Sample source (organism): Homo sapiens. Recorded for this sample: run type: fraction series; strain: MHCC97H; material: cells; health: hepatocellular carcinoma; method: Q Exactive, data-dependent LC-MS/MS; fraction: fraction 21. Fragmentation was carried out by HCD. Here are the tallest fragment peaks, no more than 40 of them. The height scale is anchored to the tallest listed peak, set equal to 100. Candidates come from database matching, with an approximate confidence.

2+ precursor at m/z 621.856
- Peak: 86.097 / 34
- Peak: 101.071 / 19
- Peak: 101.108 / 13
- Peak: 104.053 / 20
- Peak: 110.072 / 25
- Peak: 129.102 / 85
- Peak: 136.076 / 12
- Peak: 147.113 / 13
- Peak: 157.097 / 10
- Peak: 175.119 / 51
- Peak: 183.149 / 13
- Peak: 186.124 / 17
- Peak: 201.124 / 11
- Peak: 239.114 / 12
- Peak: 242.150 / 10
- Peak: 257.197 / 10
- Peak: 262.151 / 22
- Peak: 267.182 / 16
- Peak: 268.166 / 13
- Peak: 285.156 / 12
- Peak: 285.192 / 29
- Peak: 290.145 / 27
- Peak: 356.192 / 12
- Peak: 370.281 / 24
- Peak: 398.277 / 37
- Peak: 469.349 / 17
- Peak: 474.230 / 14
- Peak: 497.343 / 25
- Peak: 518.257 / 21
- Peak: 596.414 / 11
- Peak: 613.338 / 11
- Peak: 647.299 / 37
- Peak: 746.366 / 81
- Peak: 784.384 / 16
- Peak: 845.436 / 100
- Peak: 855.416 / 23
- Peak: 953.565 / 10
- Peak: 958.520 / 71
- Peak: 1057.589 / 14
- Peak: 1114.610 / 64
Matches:
* KGVIVVEVEDR: 0.99
Modifications: none
Molecular formula: C54H95N15O18
Monoisotopic mass: 1241.6980 Da
Matched intensity: 78%
Protein: Translational activator of cytochrome c oxidase 1 (TACO1, Q9BSH4)
Protein's organism: Homo sapiens
Neutral mass: 1241.697 Da
Order not shown by the fragments: V8-E9
Assignments:
- imm(L/I), 86.097
- a_1, 101.108
- int(GV-CO), 129.102
- int(GV), 157.097
- y_1, 175.119
- b_2, 186.124
- a_3, 257.197
- b_3-H2O, 267.182
- b_3-NH3, 268.166
- b_3, 285.192
- y_2, 290.145
- a_4, 370.281
- b_4, 398.277
- a_5, 469.349
- b_5, 497.343
- y_4, 518.257
- b_6, 596.414
- precursor-NH3^2, 613.338
- y_5, 647.299
- y_6, 746.366
- y_7, 845.436
- b_9, 953.565
- y_8, 958.520
- y_9, 1057.589
- y_10, 1114.610